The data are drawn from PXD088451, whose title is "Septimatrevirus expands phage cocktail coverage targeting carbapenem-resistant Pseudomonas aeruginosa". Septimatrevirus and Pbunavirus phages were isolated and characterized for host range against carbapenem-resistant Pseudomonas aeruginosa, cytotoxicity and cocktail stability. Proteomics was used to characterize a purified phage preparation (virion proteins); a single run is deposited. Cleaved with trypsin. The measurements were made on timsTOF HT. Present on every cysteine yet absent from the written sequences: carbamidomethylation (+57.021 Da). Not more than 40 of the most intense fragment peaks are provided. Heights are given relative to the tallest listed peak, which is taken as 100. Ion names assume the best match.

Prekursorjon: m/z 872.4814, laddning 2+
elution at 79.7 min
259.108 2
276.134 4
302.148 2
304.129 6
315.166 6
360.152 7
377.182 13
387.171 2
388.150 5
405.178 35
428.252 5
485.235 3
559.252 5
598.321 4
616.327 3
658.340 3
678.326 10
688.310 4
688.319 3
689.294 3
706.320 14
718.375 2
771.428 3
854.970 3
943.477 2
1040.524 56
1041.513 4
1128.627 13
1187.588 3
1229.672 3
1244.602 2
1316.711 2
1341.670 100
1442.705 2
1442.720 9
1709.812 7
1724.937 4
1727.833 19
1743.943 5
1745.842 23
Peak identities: 718.375 y6, 1128.627 y10, 1229.672 y11, 1316.711 y12, 315.166 b3, 428.252 b4, 616.327 b6, 598.321 b6-H2O, 1743.943 prec
Best candidate: SNLLSTPSLLTLDNQK
Match confidence: fairly confident, 90%
Competing matches: none in contention
Formula: C75H130N20O27; Mass error: +3.9 ppm; Explained intensity: 11%; Cleavages seen: 5 of 15; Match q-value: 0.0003